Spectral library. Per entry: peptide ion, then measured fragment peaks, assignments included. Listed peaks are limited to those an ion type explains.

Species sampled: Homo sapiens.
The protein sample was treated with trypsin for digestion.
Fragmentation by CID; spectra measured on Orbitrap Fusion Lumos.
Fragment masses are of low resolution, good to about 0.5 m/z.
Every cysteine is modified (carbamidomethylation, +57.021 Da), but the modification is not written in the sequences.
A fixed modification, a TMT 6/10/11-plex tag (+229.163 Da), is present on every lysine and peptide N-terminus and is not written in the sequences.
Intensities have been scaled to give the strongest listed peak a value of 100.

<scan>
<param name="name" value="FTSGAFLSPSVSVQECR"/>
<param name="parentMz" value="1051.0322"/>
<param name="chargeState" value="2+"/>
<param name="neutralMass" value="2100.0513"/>
<mzs>335.12 349.29 377.21 478.29 565.47 592.28 622.37 665.42 691.35 693.35 761.30 778.43 779.31 812.43 840.47 841.56 877.46 925.57 953.54 954.61 964.46 1012.52 1022.57 1040.60 1041.98 1061.50 1062.54 1130.58 1131.56 1148.55 1149.53 1224.58 1261.65 1262.57 1305.62 1323.69 1408.74 1409.88 1479.77 1491.79 1509.80 1536.73 1537.63 1623.80 1637.86 1724.85 1725.90 1766.89</mzs>
<intensities>8 5 13 12 12 6 19 13 6 52 5 34 5 16 78 8 9 9 100 8 8 8 17 51 27 85 13 7 7 100 14 7 56 5 10 13 51 8 13 5 6 25 4 19 6 34 7 10</intensities>
<ion>"y2" "a1" "b1" "b2" "b3" "y4" "b4" "a5" "y5" "b5" "y6-NH3" "y6" "y6 iso1" "a6 or y15^2" "b6" "b6 iso1" "y7" "a7" "b7" "b7 iso1" "y8" "a8" "b8-H2O" "b8" "p-H2O^2" "y9" "y9 iso1" "y10-H2O" "y10-NH3" "y10" "y10 iso1" "b10" "y11" "y11 iso1" "b11-H2O" "b11" "y12" "y12 iso1" "y13" "b13-H2O" "b13" "y14" "y14 iso1" "y15" "b14" "y16" "y16 iso1" "b15"</ion>
</scan>
ID confidence: 99%

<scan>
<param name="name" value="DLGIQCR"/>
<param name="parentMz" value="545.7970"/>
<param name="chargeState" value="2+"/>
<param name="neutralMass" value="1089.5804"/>
<mzs>158.10 175.20 318.12 335.15 345.22 446.18 458.37 463.26 515.31 537.02 576.31 600.41 628.38 629.35 633.29 738.40 746.38 747.43 756.48 757.41 899.47 916.51</mzs>
<intensities>2 8 18 5 59 5 17 7 31 37 4 12 55 2 24 2 100 6 71 4 2 19</intensities>
<ion>"y1-NH3" "y1" "y2-NH3" "y2" "b1" "y3-NH3" "b2" "y3" "b3" "p-H2O^2" "y4" "a4" "b4" "b4 iso1" "y5" "b5-H2O" "y6" "y6 iso1" "b5" "b5 iso1" "b6-NH3" "b6"</ion>
</scan>
ID confidence: 99%

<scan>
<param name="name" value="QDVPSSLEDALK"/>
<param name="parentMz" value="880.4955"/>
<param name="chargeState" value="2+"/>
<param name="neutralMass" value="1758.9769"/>
<mzs>358.17 376.18 473.26 544.22 560.41 561.29 572.35 825.50 871.52 956.54 1170.67 1188.62 1189.61 1200.53 1271.70 1287.69 1384.63 1402.72</mzs>
<intensities>7 16 73 6 32 5 30 6 22 5 5 100 8 45 7 33 17 9</intensities>
<ion>"b1" "y1" "b2" "a3" "y3" "y3 iso1" "b3" "b6-H2O" "p-H2O^2" "b7" "y9-H2O" "y9" "y9 iso1" "b9" "b10" "y10" "b11" "y11"</ion>
</scan>
ID confidence: 99%